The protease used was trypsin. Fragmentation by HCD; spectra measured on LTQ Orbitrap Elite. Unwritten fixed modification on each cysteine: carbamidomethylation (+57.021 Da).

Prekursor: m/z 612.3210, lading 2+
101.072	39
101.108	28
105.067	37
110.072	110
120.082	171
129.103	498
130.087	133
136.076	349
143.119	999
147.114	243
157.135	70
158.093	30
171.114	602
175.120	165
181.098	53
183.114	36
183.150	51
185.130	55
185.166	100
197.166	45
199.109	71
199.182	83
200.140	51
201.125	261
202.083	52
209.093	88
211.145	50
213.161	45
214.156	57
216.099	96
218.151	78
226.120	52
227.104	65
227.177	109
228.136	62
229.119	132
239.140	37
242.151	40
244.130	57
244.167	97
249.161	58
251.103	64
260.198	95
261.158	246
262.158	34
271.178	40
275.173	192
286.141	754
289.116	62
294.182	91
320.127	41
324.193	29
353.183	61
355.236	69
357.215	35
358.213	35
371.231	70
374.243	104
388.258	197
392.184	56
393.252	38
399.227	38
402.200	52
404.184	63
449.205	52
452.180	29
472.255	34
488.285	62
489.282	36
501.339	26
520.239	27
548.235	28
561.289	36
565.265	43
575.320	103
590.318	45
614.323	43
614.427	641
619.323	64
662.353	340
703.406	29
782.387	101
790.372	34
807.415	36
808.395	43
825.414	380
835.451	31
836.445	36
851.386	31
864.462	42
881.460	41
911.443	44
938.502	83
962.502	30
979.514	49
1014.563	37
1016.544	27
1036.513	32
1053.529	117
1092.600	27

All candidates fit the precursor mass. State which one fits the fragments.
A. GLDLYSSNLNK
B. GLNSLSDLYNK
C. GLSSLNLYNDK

A. Matched b and y ions stand at 12 for A, 4 for B and 4 for C.

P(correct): 0.99
Identified fragments:
143.12 a2
286.14 b3
171.11 b2
129.10 y1-H2O
825.41 y7
136.08 imm Y
662.35 y6
201.13 LD-CO internal
261.16 y2
147.11 y1
130.09 y1-NH3
229.12 LD internal
1053.53 y9
374.24 y3
575.32 y5
938.50 y8
371.23 a4
251.10 YS internal
228.14 NL internal
289.12 SSN internal
488.29 y4
244.13 y2-NH3
392.18 DLY internal
402.20 SSNL internal
202.08 SN internal
200.14 NL-CO internal
808.40 y7-NH3
399.23 b4
357.22 y3-NH3
452.18 YSSN internal
101.11 imm K